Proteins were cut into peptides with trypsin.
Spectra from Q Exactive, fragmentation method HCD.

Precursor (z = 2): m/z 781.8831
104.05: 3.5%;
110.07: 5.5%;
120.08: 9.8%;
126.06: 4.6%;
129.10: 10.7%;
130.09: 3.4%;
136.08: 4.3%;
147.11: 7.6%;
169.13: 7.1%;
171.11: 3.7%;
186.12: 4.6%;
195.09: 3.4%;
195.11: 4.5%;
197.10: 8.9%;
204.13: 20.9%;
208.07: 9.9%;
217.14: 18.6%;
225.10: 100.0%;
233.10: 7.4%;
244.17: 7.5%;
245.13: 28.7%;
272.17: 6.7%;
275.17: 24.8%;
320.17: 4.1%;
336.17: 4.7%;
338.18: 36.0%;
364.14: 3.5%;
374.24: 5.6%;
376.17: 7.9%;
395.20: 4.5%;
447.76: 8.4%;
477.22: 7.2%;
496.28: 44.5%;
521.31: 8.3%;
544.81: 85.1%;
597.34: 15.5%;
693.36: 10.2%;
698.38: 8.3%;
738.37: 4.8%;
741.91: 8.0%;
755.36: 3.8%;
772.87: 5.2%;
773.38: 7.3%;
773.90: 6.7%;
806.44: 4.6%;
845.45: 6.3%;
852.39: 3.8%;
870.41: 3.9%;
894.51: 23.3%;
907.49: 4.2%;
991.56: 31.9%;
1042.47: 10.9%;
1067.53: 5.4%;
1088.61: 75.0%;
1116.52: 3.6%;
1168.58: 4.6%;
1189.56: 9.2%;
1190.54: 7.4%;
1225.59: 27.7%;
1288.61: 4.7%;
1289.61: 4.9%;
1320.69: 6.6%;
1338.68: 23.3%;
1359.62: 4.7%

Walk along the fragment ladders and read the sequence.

The precursor, m/z 781.8831 with charge state 2+, has neutral mass 1561.752 Da.

From a start of water plus a proton (19.018), the y ions read from the C-terminal end:
y1 147.11: +128.09 = K
y2 204.13: +57.02 = G
y3 275.17: +71.04 = A
y4 374.24: +99.07 = V
y5 521.31: +147.07 = F
y7 693.36: +172.05 = a gap that could be D + G
y8 806.44: +113.08 = L/I
y9 907.49: +101.05 = T
y10 1067.53: +160.04 = C(+57.02)
y11 1168.58: +101.05 = T
y12 1225.59: +57.01 = G
y13 1338.68: +113.09 = L/I
Mass difference, last y ion to MH+: 224.08 = a gap that could be H + S

b-ion ladder, read starting at the N-terminus, from a single proton (1.007):
b2 225.10: +224.09 = a gap that could be H + S
b3 338.18: +113.08 = L/I
b4 395.20: +57.02 = G
b ion 870.41: +475.21 = residues left unassigned
b ion 1042.47: +172.06 = a gap that could be D + G

Reading, N- to C-terminus: <224.09>LGTC[Carbamidomethyl]TL<172.06>FVAGK (unresolved stretches are given as masses). Mass does not tell L from I, so L stands for either.

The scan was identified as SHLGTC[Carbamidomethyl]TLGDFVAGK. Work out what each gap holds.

The gap of 224.09 is SH, calculated 224.091.
The gap of 172.06 is GD, calculated 172.048.
Peptide mass: 1561.756 Da (calculated).

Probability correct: 99%
Assigned peaks: 110.07 is immonium H, 120.08 is immonium F, 129.10 is y1-H2O, 130.09 is y1-NH3, 147.11 is y1, 171.11 is int(LG), 186.12 is y2-H2O, 197.10 is a2, 204.13 is y2, 225.10 is b2, 275.17 is y3, 320.17 is b3-H2O, 338.18 is b3, 374.24 is y4, 395.20 is b4, 521.31 is y5, 693.36 is y7, 738.37 is y14^2, 806.44 is y8, 870.41 is b8, 907.49 is y9, 1042.47 is b10, 1067.53 is y10, 1168.58 is y11, 1225.59 is y12, 1338.68 is y13